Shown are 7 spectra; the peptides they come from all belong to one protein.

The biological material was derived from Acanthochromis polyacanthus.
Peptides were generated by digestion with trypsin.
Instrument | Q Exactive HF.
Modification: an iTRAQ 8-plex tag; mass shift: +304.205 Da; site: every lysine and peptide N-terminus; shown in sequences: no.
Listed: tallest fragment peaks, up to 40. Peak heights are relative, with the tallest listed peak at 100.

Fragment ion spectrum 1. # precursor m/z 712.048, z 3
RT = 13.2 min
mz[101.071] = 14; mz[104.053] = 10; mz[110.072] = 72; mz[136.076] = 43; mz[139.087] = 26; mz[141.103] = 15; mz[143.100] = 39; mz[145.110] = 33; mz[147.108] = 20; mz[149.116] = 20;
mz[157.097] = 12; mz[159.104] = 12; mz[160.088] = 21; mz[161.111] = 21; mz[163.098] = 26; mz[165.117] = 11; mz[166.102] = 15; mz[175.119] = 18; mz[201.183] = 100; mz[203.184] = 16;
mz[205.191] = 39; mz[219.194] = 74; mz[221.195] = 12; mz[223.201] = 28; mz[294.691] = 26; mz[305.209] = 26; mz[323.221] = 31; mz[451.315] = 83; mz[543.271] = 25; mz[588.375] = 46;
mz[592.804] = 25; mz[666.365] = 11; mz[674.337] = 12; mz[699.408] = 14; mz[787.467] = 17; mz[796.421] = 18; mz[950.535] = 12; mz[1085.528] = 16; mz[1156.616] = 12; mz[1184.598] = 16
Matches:
1. GRYDGTMVYAQHK (confidence 99%)
Ions assigned: 101.071: Q immonium, 104.053: M immonium, 110.072: H immonium, 136.076: Y immonium, 294.691: y2++, 305.209: whole tag, 451.315: y1, 543.271: b7++, 588.375: y2, 592.804: b8++, 674.337: b9++, 699.408: y3-NH3, 787.467: y4, 796.421: b4, 950.535: y5, 1085.528: b7, 1184.598: b8

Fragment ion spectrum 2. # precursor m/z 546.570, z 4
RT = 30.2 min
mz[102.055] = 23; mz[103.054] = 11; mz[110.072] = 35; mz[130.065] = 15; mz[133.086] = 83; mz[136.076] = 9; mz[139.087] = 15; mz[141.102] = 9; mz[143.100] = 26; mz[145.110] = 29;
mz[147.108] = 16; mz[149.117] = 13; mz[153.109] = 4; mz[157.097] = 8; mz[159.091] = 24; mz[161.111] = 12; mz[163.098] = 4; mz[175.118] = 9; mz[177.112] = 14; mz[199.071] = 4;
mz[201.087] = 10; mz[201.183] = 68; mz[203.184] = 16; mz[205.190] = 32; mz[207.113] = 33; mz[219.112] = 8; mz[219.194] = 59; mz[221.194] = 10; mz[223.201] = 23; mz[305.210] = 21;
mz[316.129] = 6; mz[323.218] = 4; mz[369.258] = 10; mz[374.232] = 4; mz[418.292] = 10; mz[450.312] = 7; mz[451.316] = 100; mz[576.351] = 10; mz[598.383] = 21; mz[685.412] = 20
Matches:
1. KVWEFAESFK (confidence 99%)
Ions assigned: 102.055: E immonium, 159.091: W immonium, 305.210: whole tag, 369.258: b1++, 451.316: y1, 576.351: b4++, 598.383: y2, 685.412: y3

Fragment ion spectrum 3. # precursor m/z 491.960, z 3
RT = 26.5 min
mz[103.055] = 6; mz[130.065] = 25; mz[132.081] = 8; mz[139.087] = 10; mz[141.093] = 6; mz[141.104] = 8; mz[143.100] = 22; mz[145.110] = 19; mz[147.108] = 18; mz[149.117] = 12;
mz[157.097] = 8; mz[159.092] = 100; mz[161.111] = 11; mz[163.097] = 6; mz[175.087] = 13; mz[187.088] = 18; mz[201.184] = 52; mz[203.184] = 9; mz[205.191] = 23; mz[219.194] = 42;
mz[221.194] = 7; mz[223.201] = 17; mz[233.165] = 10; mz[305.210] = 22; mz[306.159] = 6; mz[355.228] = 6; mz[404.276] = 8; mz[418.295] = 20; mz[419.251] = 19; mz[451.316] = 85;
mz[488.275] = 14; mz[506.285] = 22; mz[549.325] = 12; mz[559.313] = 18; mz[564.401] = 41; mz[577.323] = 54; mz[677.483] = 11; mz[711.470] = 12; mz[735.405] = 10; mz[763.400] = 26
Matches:
1. NSAWFLK (confidence 99%)
Ions assigned: 159.092: W immonium, 305.210: whole tag, 419.251: b1, 451.316: y1, 488.275: b2-H2O, 506.285: b2, 549.325: a3, 559.313: b3-H2O, 564.401: y2, 577.323: b3, 711.470: y3, 735.405: a4, 763.400: b4

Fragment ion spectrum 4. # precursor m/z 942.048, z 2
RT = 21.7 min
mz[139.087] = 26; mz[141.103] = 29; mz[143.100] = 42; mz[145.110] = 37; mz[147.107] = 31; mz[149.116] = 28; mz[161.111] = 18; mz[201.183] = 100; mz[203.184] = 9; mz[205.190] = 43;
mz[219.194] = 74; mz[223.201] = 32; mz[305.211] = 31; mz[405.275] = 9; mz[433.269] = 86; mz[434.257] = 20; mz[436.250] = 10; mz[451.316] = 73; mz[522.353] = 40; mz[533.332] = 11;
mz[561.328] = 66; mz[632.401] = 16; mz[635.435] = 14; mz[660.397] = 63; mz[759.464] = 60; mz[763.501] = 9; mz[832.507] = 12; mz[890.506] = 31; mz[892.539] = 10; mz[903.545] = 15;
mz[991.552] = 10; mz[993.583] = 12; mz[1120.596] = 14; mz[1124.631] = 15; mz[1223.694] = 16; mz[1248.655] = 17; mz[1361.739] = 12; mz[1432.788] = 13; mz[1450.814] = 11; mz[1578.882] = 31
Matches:
1. QQVVMTEQLAK (confidence 99%)
Ions assigned: 305.211: whole tag, 405.275: a1, 433.269: b1, 451.316: y1, 522.353: y2, 533.332: a2, 561.328: b2, 632.401: a3, 635.435: y3, 660.397: b3, 759.464: b4, 763.501: y4, 890.506: b5, 892.539: y5, 991.552: b6, 993.583: y6, 1120.596: b7, 1124.631: y7, 1223.694: y8, 1248.655: b8, 1361.739: b9, 1432.788: b10, 1450.814: y10

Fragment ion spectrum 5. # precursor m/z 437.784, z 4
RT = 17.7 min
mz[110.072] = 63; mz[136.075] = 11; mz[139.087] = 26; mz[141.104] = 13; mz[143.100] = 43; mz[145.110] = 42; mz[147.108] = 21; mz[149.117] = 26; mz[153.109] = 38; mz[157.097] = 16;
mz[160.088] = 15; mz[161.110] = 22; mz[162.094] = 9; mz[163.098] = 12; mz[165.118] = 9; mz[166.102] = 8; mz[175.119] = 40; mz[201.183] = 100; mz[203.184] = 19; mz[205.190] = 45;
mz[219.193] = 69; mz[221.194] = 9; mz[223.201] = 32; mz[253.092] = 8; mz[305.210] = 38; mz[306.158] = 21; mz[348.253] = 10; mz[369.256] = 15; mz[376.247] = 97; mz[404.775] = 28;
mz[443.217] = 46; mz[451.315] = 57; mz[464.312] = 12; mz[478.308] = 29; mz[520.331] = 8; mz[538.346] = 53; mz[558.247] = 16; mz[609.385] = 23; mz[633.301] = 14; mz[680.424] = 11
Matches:
1. KAFLAASK (confidence 99%)
Ions assigned: 305.210: whole tag, 369.256: b1++, 404.775: b2++, 451.315: y1, 478.308: b3++, 520.331: y2-H2O, 538.346: y2, 609.385: y3, 680.424: y4

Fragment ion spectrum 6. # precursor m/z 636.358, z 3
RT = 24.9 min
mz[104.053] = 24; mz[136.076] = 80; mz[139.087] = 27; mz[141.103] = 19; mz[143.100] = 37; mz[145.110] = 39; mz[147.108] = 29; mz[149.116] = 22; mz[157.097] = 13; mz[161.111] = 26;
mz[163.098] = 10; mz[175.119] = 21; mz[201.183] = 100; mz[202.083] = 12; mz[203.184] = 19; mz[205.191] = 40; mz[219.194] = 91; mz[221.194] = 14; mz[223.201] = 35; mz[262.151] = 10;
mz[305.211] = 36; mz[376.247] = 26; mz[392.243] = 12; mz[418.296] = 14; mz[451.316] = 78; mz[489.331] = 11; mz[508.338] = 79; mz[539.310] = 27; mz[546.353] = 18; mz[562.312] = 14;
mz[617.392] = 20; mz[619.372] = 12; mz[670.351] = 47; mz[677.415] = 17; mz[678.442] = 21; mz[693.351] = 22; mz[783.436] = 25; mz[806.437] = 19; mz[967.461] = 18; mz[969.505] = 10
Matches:
1. SFMITGSNSGIGK (confidence 99%)
Ions assigned: 104.053: M immonium, 305.211: whole tag, 392.243: b1, 451.316: y1, 508.338: y2, 539.310: b2, 670.351: b3, 678.442: y4, 783.436: b4

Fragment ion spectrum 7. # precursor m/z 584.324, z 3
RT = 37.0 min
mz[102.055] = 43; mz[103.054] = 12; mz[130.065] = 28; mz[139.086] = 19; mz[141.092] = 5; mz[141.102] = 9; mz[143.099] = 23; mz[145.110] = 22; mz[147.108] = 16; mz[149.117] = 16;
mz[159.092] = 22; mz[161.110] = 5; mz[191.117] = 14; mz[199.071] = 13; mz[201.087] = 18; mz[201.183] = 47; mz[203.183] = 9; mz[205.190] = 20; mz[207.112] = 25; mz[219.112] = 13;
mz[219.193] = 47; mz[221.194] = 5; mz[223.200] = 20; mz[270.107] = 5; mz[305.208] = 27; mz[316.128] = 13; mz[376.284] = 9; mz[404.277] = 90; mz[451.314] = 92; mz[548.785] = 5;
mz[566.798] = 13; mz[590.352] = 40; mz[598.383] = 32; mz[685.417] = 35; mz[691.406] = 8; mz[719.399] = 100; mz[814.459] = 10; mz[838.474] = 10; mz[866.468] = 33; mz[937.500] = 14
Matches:
1. VWEFAESFK (confidence 99%)
Ions assigned: 102.055: E immonium, 159.092: W immonium, 191.117: internal FA-CO, 201.087: internal AE, 219.112: internal FA, 305.208: whole tag, 316.128: internal WE, 376.284: a1, 404.277: b1, 451.314: y1, 590.352: b2, 598.383: y2, 685.417: y3, 691.406: a3, 719.399: b3, 814.459: y4, 838.474: a4, 866.468: b4, 937.500: b5

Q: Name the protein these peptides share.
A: Dehydrogenase/reductase 12-like a (A0A3Q1EZH8).

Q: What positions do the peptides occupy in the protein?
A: NSAWFLK (6-12), KAFLAASK (20-27), SFMITGSNSGIGK (42-54), KVWEFAESFK (105-114), VWEFAESFK (106-114), GRYDGTMVYAQHK (194-206), QQVVMTEQLAK (208-218).

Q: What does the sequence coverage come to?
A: They cover 19% of the protein, 62 of its 320 residues.